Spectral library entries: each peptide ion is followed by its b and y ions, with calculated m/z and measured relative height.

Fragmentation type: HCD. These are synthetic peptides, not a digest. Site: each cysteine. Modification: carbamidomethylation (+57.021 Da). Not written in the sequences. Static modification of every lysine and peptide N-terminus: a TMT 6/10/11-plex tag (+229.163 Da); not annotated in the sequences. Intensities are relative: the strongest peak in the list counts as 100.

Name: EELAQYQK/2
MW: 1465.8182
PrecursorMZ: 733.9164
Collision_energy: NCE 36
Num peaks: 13
359.2128 55 b1
376.2757 36 y1
488.2554 100 b2
504.3343 30 y2
601.3395 58 b3
667.3976 51 y3
672.3766 57 b4
795.4562 31 y4
800.4351 71 b5
866.4933 43 y5
963.4985 32 b6
1091.5570 23 b7
1108.6200 25 y7

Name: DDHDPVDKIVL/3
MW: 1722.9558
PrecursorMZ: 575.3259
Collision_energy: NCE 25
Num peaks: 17
231.1703 5 y2
299.1451 13 b3++
345.1971 3 b1
356.6586 100 b4++
405.1850 23 b5++
454.7192 41 b6++
460.2241 5 b2
506.8338 44 y7++
512.2327 26 b7++
564.3473 3 y8++
597.2830 13 b3
690.8616 8 b8++
701.5123 8 y4
712.3099 44 b4
747.4036 5 b9++
816.5392 21 y5
1012.6604 13 y7

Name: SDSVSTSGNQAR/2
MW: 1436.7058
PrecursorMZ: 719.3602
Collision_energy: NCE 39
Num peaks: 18
175.1190 100 y1
246.1561 13 y2
317.2022 16 b1
432.2292 70 b2
519.2612 45 b3
618.3297 45 b4
632.3110 16 y6
705.3616 28 b5
733.3588 20 y7
806.4093 19 b6
820.3907 24 y8
893.4413 11 b7
919.4592 14 y9
950.4628 12 b8
1006.4912 89 y10
1064.5057 18 b9
1121.5182 14 y11
1263.6014 21 b11

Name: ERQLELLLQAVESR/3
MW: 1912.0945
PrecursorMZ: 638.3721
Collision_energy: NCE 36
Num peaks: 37
175.1190 26 y1
245.6346 1 y4++
258.1606 14 b2++
262.1510 100 y2
322.1899 11 b3++
345.1825 2 y6++
359.2128 4 b1
378.7319 6 b4++
391.1936 13 y3
401.7245 2 y7++
443.2532 72 b5++
490.2620 18 y4
499.7953 60 b6++
515.3139 5 b2
556.3373 83 b7++
561.2991 53 y5
612.8793 47 b8++
676.9086 66 b9++
689.3577 65 y6
712.4271 49 b10++
756.4565 1 b4
761.9614 13 b11++
777.9517 4 y13++
802.4418 56 y7
826.4827 22 b12++
869.9987 5 b13++
885.4991 18 b5
915.5258 24 y8
998.5832 18 b6
1028.6099 17 y9
1111.6672 19 b7
1157.6525 5 y10
1224.7513 11 b8
1270.7366 4 y11
1352.8099 2 b9
1398.7952 2 y12
1423.8470 2 b10

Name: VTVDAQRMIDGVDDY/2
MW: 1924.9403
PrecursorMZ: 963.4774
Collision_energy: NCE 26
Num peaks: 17
182.0812 1 y1
329.2386 10 b1
412.1351 1 y3
430.2863 3 b2
500.2929 2 b7++
529.3547 2 b3
565.8131 2 b8++
568.2249 2 y5
622.3552 3 b9++
644.3817 21 b4
679.8686 100 b10++
683.2519 1 y6
708.3793 2 b11++
757.9136 9 b12++
815.4270 37 b13++
872.9405 43 b14++
1282.5732 6 y11

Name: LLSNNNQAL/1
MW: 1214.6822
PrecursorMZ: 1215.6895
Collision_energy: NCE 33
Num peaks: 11
132.1019 1 y1
331.1976 2 y3
343.2543 100 b1
456.3383 88 b2
543.3704 41 b3
657.4133 32 b4
760.3584 2 y7
771.4562 33 b5
885.4991 27 b6
1013.5577 20 b7
1084.5948 10 b8

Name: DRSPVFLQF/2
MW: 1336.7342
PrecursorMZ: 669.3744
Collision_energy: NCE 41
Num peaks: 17
166.0863 22 y1
294.1448 6 y2
343.1952 6 b4++
345.1971 16 b1
392.7294 42 b5++
466.2636 100 b6++
501.2982 21 b2
522.8056 31 b7++
586.8349 19 b8++
588.3303 7 b3
685.3831 5 b4
750.4185 2 y6
784.4515 48 b5
931.5199 72 b6
993.5516 10 y8
1044.6040 20 b7
1172.6625 3 b8

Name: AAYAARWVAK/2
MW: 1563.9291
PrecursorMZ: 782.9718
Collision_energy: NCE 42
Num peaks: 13
301.2073 68 b1
372.2444 52 b2
376.2757 100 y1
417.2452 22 b6++
447.3128 58 y2
535.3077 57 b3
546.3813 28 y3
606.3448 64 b4
632.8718 9 y9++
677.3820 38 b5
732.4606 26 y4
833.4831 19 b6
1264.7363 12 y9